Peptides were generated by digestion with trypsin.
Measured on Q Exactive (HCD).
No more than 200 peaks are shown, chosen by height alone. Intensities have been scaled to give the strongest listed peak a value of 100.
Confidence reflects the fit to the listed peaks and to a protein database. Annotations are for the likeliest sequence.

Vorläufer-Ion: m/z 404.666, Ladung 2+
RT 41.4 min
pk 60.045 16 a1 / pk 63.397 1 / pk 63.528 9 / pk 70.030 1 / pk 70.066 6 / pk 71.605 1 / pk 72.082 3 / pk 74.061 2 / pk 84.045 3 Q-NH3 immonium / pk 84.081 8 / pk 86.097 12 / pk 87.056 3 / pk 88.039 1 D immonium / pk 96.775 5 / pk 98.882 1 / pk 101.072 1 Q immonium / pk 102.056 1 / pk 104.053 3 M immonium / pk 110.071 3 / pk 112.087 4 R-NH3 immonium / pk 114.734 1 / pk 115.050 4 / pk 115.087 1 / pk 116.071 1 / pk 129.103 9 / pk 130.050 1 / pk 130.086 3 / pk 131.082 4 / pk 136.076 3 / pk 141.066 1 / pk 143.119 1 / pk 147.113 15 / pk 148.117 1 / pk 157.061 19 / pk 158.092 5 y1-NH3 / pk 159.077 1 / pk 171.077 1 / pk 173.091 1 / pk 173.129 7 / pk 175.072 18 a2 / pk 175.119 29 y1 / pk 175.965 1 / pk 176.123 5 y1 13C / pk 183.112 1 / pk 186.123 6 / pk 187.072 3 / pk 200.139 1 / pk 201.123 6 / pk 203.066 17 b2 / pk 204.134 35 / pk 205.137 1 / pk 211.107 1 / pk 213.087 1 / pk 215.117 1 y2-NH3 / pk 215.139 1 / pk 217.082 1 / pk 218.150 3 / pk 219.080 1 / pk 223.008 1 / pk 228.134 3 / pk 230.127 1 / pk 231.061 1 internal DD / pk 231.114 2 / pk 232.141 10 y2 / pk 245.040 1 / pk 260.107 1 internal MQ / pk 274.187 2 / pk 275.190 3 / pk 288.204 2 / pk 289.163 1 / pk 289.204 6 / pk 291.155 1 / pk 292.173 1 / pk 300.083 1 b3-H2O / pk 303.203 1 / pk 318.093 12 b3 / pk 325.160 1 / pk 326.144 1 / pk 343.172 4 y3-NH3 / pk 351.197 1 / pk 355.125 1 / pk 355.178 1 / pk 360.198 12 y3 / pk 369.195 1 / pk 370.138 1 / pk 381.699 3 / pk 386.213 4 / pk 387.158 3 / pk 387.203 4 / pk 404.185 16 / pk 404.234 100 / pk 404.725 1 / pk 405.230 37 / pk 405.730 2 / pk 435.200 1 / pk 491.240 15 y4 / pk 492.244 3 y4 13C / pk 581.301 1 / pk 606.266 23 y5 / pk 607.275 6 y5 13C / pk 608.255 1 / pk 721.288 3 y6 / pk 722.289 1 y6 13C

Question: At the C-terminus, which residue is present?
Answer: Residue: arginine (R).

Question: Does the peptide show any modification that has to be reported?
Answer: No modifications to list.

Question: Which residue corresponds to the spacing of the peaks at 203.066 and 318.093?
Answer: Between the peaks lies a gap of 115.027, matching aspartate (D), for which the residue mass is 115.027.

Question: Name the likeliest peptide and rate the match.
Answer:
  SDDMQGR	99%